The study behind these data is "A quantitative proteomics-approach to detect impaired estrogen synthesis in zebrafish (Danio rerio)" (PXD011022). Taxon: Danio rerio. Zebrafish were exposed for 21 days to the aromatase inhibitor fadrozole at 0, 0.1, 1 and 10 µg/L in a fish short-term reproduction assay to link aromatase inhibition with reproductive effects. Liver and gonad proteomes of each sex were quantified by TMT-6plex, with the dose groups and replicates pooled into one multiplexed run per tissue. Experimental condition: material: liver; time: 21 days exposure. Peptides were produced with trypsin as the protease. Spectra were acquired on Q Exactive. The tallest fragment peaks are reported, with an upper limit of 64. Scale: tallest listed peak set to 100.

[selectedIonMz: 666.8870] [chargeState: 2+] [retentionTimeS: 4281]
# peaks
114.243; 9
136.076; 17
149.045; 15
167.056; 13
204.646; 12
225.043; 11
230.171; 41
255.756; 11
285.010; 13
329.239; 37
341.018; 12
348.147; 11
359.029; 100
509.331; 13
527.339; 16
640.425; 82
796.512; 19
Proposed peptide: [TMT6plex]-VPTLVGAAVNY (confidence 70%)
Fragment assignments:
- 640.425: b4
- 230.171: whole tag
- 329.239: b1
- 796.512: b6
- 136.076: immonium Y
- 527.339: b3
- 509.331: b3-H2O